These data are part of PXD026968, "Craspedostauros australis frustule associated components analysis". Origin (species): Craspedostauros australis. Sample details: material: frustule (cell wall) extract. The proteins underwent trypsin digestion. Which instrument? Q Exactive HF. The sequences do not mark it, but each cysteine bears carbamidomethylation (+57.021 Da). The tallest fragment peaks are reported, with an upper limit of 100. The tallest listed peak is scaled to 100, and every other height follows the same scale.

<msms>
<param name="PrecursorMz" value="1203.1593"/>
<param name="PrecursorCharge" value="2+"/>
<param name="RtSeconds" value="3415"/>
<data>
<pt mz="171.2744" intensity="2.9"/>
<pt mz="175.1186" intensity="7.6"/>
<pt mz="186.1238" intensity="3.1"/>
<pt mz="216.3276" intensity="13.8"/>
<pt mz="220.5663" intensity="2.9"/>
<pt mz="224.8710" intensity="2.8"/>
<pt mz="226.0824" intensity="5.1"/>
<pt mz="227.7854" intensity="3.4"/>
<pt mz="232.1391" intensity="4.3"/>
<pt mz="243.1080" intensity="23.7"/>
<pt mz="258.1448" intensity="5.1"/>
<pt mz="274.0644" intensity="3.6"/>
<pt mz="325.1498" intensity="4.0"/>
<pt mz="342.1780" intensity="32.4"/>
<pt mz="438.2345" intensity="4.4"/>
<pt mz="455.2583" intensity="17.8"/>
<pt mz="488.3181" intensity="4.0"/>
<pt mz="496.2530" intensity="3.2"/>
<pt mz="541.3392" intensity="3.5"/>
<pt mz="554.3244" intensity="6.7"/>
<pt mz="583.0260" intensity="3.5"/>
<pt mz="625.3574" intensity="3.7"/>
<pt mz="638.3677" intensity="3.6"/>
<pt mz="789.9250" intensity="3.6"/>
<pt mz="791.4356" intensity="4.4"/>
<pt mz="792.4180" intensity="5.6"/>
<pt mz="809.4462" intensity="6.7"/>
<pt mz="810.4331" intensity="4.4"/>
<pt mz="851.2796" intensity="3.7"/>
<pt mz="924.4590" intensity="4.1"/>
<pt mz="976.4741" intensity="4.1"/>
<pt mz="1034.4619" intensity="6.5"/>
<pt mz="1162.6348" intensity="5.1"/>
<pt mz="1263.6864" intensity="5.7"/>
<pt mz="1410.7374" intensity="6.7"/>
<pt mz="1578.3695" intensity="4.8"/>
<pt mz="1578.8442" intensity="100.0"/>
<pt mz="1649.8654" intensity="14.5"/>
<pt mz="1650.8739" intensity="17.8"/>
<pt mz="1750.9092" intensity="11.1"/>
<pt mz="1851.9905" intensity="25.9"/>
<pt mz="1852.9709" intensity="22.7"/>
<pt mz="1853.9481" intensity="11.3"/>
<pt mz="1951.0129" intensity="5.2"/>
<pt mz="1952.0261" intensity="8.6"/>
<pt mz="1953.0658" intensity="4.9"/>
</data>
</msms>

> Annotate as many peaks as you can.
175.12 = y1; 488.32 = y4; 1162.63 = y11; 1263.69 = y12; 1410.74 = y13; 1578.84 = y15; 789.93 = y15++; 1649.87 = y16; 1750.91 = y17; 1851.99 = y18; 1951.01 = y19; 243.11 = b2; 342.18 = b3; 455.26 = b4; 554.32 = b5; 226.08 = b2-NH3; 325.15 = b3-NH3; 438.23 = b4-NH3; 809.45 = b8-H2O; 810.43 = b8-NH3; 1650.87 = y16 isotope; 1952.03 = y19 isotope

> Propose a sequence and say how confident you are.
NQVLVTTAPAFTGTTTQSVLLSR
Estimated probability: 99%

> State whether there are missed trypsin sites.
The peptide contains none.